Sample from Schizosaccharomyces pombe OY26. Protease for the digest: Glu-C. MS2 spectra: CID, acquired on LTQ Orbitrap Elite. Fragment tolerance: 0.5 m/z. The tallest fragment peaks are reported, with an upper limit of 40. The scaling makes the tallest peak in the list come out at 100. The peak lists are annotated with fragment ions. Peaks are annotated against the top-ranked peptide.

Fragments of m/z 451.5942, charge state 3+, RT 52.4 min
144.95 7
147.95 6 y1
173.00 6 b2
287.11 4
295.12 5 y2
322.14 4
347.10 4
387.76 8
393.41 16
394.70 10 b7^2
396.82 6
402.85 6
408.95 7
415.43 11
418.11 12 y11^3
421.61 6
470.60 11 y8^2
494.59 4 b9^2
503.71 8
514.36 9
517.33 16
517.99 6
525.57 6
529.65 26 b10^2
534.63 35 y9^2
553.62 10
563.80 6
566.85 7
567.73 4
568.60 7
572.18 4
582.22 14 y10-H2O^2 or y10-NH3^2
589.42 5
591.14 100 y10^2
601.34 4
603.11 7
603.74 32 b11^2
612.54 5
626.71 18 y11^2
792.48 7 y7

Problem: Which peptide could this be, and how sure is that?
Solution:
1) TALKFARKAAFE (0.99)

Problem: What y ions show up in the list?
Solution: y1, y2, y7, y8, y9, y10 and y11.

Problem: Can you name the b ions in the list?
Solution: b2, b7, b9, b10 and b11.

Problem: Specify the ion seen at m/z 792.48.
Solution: The ion y7 gives the peak at m/z 792.48; it corresponds to the last 7 residues (ARKAAFE), charge 1+.

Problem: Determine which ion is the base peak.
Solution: The ion y10^2 gives the peak at m/z 591.14; it corresponds to the last 10 residues (LKFARKAAFE), charge 2+.